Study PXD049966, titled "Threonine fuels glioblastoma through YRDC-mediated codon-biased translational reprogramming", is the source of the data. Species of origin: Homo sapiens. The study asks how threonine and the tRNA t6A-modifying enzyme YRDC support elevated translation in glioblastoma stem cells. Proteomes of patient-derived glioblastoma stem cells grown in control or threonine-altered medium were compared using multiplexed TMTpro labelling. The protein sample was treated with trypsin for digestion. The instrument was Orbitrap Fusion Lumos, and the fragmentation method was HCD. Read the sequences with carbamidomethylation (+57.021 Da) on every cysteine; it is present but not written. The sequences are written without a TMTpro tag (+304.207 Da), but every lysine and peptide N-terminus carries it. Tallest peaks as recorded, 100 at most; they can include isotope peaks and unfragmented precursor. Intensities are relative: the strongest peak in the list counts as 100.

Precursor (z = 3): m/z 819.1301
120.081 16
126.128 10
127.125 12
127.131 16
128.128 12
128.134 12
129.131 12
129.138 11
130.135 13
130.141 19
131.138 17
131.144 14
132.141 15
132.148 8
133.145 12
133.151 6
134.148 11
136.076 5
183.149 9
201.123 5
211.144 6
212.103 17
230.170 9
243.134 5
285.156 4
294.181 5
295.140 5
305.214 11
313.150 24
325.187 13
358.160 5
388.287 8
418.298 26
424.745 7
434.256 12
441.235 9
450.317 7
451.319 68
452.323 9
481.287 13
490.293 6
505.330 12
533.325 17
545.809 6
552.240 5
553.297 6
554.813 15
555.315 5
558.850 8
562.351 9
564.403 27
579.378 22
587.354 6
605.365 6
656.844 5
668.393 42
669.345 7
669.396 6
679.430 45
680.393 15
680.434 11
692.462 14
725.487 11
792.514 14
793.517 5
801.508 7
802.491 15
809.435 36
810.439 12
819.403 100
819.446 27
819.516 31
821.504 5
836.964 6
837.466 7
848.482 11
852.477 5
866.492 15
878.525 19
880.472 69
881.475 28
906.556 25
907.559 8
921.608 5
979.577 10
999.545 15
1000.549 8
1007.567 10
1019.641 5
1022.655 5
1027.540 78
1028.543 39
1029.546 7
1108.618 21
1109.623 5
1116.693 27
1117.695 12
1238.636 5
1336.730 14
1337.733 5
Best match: EVFEAFPNTPINIDIK (99%)
Modifications: only the fixed ones; Formula: C102[13C]14H181N21[15N]4O32; Calculated monoisotopic mass: 2454.3656 Da; Protein: Lysophospholipase D GDPD1 (GDPD1, Q8N9F7)
Matched peaks:
ion	m/z
imm(F)	120.081
reporter	126.128
reporter	127.125
reporter	127.131
reporter	128.128
reporter	128.134
reporter	129.131
reporter	129.138
reporter	130.135
reporter	130.141
reporter	131.138
reporter	131.144
reporter	132.141
reporter	132.148
reporter	133.145
reporter	133.151
reporter	134.148
int PI-CO	183.149
int PI	211.144
int PN	212.103
int PNT-H2O	295.140
cleaved tag	305.214
int PNT	313.150
int PIN	325.187
b1	434.256
y1	451.319
y1 isotope	452.323
a2	505.330
b2	533.325
int PINID	553.297
y7^2+	558.850
y2	564.403
y3	679.430
b3	680.393
y3 isotope	680.434
y4	792.514
y4 isotope	793.517
b4	809.435
b4 isotope	810.439
a5	852.477
b5	880.472
b5 isotope	881.475
y5	906.556
y5 isotope	907.559
a6	999.545
a6 isotope	1000.549
y6	1019.641
b6	1027.540
b6 isotope	1028.543
b6 2nd isotope	1029.546
y7	1116.693
y7 isotope	1117.695
b8	1238.636
Likely co-fragmented peptide: SIYPTLEIDIEGELQK (3+), giving y2 579.378, b3 668.393, y3 692.462, y4 821.504, b5 866.492, y5 878.525, b6 979.577, y6 1007.567, b7 1108.618, b9 1336.730